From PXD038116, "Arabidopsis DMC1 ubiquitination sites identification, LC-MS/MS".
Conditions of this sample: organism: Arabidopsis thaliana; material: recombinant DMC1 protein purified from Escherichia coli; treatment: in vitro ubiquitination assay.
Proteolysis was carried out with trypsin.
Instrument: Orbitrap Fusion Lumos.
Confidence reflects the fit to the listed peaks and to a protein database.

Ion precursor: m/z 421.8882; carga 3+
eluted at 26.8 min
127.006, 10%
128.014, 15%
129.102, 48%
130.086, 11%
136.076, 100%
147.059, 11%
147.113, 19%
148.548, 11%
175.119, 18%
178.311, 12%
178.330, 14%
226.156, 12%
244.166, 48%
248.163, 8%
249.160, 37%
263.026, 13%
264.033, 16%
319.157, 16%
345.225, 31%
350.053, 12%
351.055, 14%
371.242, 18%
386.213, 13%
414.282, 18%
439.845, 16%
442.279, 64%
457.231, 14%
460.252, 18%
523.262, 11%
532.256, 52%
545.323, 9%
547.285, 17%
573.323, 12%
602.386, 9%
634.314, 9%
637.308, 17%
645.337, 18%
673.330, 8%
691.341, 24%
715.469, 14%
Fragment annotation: [(175.119, "y1"), (345.225, "y3"), (460.252, "y4"), (547.285, "y5"), (634.314, "y6"), (691.341, "y7"), (371.242, "b3"), (442.279, "b4"), (573.323, "b5"), (673.330, "y7-H2O"), (414.282, "a4"), (545.323, "a5")]
Putative peptide: RTIAMGSSDGLR
ID confidence: 0.99
Mods: none | Elemental formula: C50H90N18O18S | Monoisotopic mass: 1262.6401 Da | Error: +2.1 ppm | Bonds covered: 8 of 11 | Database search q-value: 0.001 | Cleavage: one end was not made by the enzyme | Order taken from the database: R1-I3, G10-L11